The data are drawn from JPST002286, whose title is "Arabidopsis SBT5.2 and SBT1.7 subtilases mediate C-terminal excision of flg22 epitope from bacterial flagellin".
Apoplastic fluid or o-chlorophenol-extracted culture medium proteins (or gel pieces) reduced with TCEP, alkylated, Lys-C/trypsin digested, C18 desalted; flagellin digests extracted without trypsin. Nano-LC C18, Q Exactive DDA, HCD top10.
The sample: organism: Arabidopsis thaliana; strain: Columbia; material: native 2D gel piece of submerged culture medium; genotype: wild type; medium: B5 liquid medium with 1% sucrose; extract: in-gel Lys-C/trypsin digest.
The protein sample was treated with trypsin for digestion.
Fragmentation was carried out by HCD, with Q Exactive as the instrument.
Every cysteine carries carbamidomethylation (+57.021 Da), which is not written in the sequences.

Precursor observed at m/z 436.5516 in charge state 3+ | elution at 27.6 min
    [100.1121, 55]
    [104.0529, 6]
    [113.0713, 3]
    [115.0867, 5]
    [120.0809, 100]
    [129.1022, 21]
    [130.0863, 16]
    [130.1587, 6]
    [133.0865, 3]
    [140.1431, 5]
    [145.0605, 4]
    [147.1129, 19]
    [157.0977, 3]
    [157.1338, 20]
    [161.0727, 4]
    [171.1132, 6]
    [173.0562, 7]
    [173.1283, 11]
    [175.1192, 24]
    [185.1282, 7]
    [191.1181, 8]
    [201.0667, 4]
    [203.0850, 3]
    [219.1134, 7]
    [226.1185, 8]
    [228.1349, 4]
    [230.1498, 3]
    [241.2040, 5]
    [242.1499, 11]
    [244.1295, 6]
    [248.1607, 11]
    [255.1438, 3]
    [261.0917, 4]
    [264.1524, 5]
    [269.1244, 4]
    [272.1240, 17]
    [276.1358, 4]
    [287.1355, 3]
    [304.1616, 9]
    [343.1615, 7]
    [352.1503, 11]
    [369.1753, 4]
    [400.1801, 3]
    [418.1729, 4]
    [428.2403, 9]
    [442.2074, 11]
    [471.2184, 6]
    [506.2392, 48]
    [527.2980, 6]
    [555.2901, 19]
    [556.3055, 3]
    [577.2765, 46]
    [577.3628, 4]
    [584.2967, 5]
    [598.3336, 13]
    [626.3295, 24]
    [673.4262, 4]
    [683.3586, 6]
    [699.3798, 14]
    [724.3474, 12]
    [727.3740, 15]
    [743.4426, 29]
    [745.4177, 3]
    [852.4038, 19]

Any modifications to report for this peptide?
No.

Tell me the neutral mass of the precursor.
That works out to 1306.633 Da: (m/z − 1.00728) × 3.

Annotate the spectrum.
104.0529 (immonium M), 120.0809 (immonium F), 129.1022 (internal GV-CO), 145.0605 (a2), 157.0977 (internal GV), 157.1338 (internal AI-CO), 171.1132 (internal VA), 173.0562 (b2), 175.1192 (y1), 185.1282 (internal AI), 191.1181 (internal AF-CO), 203.0850 (internal AM), 219.1134 (internal AF), 228.1349 (internal GVA), 242.1499 (internal AIG), 244.1295 (a3), 261.0917 (internal ME), 272.1240 (b3), 276.1358 (internal GAF), 287.1355 (y2-NH3), 304.1616 (y2), 343.1615 (b4), 418.1729 (y3-NH3), 506.2392 (y4), 577.2765 (y5), 724.3474 (y6), 852.4038 (y8)

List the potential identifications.
- DGVAIGAFAAMER | 0.99

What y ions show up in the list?
y1, y2, y4, y5, y6 and y8.

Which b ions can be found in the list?
b2, b3 and b4.

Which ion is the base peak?
The peak at m/z 120.0809 is assigned to immonium F, which represents the immonium ion of phenylalanine.

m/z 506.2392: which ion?
The ion y4 gives the peak at m/z 506.2392; it corresponds to the last 4 residues (AMER), charge 1+.